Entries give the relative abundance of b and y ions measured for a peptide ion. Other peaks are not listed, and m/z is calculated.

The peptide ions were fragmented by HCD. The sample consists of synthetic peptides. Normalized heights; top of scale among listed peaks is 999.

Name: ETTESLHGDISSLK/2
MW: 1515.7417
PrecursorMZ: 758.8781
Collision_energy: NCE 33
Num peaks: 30
147.113 526 y1
231.098 323 b2
260.197 234 y2
332.145 70 b3
347.229 233 y3
428.730 251 y8(2+)
434.261 283 y4
461.188 38 b4
485.272 92 y9(2+)
528.788 100 y10(2+)
542.251 82 b10(2+)
547.345 351 y5
548.220 75 b5
593.309 47 y11(2+)
643.833 307 y12(2+)
662.372 102 y6
694.357 127 y13(2+)
719.393 774 y7
798.363 134 b7
855.384 43 b8
856.452 999 y8
969.536 298 y9
970.411 194 b9
1056.568 427 y10
1083.495 81 b10
1170.527 51 b11
1185.611 170 y11
1257.559 57 b12
1286.659 134 y12
1370.643 46 b13

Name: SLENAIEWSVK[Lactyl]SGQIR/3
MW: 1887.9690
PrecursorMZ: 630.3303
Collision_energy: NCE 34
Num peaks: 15
175.119 489 y1
201.123 246 b2
288.203 109 y2
330.166 114 b3
380.719 163 y6(2+)
416.262 67 y3
473.283 353 y4
515.246 113 b5
560.315 999 y5
628.330 76 b6
760.431 887 y6
859.500 301 y7
946.532 346 y8
1132.611 90 y9
1261.654 107 y10

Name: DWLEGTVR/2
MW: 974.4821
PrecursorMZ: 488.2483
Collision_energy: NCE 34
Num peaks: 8
175.119 294 y1
274.187 31 y2
302.114 441 b2
375.235 39 y3
415.198 19 b3
432.257 489 y4
561.299 730 y5
674.383 999 y6

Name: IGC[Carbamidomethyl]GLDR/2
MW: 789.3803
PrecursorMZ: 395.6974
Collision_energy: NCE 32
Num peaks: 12
171.113 137 b2
175.119 217 y1
230.629 4 y4(2+)
290.146 51 y2
310.645 110 y5(2+)
331.143 37 b3
388.165 7 b4
403.230 65 y3
460.251 301 y4
616.276 1 b6
620.282 334 y5
677.304 999 y6

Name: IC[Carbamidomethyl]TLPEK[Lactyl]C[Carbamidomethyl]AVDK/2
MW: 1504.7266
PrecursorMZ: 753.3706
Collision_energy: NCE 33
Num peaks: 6
147.113 558 y1
262.140 383 y2
361.208 181 y3
375.170 999 b3
432.245 289 y4
792.392 405 y6

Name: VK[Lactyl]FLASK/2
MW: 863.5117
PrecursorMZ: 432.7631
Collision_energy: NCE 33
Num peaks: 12
147.113 999 y1
234.145 619 y2
283.171 102 y5(2+)
300.192 434 b2
305.182 655 y3
383.229 90 y6(2+)
418.266 345 y4
447.260 236 b3
560.344 112 b4
565.334 790 y5
718.413 54 b6
765.451 470 y6

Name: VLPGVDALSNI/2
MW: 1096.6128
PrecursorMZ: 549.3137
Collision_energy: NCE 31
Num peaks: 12
132.102 725 y1
213.160 718 b2
246.145 751 y2
310.213 61 b3
333.177 461 y3
367.234 165 b4
446.261 88 y4
466.302 207 b5
517.298 149 y5
652.366 554 b7
765.451 115 b8
885.468 999 y9

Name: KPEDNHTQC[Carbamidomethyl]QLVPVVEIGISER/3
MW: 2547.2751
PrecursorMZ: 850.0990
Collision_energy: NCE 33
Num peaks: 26
175.119 97 y1
226.155 32 b2
304.162 13 y2
475.720 18 b8(2+)
504.278 16 y4
549.811 37 y10(2+)
555.735 66 b9(2+)
561.299 59 y5
599.346 14 y11(2+)
619.765 369 b10(2+)
674.383 64 y6
676.307 226 b11(2+)
721.326 35 b6
725.841 81 b12(2+)
803.426 80 y7
822.374 19 b7
902.494 145 y8
950.433 22 b8
1001.563 42 y9
1098.615 999 y10
1162.071 56 y20(2+)
1197.684 89 y11
1238.522 22 b10
1310.768 33 y12
1351.606 93 b11
1450.674 68 b12

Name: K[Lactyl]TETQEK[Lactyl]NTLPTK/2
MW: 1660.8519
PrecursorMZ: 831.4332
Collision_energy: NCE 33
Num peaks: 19
147.113 178 y1
248.160 104 y2
302.171 230 b2
345.213 999 y3
431.214 161 b3
458.297 128 y4
532.261 35 b4
559.345 51 y5
660.320 49 b5
673.388 127 y6
789.362 43 b6
873.504 113 y7
989.479 38 b7
1002.547 157 y8
1103.521 32 b8
1130.605 112 y9
1231.653 222 y10
1360.695 207 y11
1461.743 121 y12

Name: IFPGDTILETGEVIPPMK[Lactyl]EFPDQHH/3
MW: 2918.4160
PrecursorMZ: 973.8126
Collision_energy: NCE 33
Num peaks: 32
156.077 407 y1
261.160 135 b2
293.136 83 y2
317.141 13 y5(2+)
390.675 7 y6(2+)
421.194 99 y3
536.221 34 y4
555.254 12 y8(2+)
620.774 19 y9(2+)
631.309 33 b6
633.274 355 y5
669.301 118 y10(2+)
717.827 999 y11(2+)
744.393 90 b7
774.369 57 y12(2+)
780.342 181 y6
857.477 43 b8
909.385 92 y7
967.459 14 y16(2+)
986.519 62 b9
1070.548 8 b19(2+)
1087.567 25 b10
1109.501 99 y8
1240.542 77 y9
1273.631 77 b12
1337.594 246 y10
1372.699 49 b13
1434.647 899 y11
1485.784 9 b14
1547.731 44 y12
1646.800 13 y13
1832.864 8 y15

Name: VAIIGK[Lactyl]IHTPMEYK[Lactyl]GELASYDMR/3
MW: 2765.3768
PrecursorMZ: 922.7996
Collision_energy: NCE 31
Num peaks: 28
171.113 584 b2
175.119 295 y1
284.197 758 b3
306.159 673 y2
397.281 90 b4
421.186 135 y3
454.302 20 b5
584.250 119 y4
654.419 113 b6
671.282 346 y5
742.319 420 y6
767.503 16 b7
855.403 393 y7
904.561 180 b8
956.498 42 b16(2+)
984.445 115 y8
1000.448 66 y16(2+)
1005.609 146 b9
1041.467 999 y9
1048.558 30 b18(2+)
1056.990 26 y17(2+)
1185.559 173 y19(2+)
1241.583 165 y10
1242.101 37 y20(2+)
1362.745 35 b12
1525.808 97 b13
1533.689 28 y12
1761.782 150 y14

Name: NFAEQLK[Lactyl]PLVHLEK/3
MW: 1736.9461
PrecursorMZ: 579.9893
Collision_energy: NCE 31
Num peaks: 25
147.113 86 y1
262.119 272 b2
276.155 57 y2
313.187 2 y5(2+)
333.156 142 b3
369.729 9 y6(2+)
389.239 81 y3
418.255 118 y7(2+)
462.198 46 b4
518.313 95 y8(2+)
526.298 215 y4
574.856 8 y9(2+)
590.257 51 b5
625.367 158 y5
638.885 9 y10(2+)
703.341 172 b6
738.451 40 y6
738.925 46 y12(2+)
796.428 4 b13(2+)
812.459 11 y13(2+)
835.504 999 y7
903.457 3 b7
1035.620 211 y8
1148.704 74 y9
1276.762 18 y10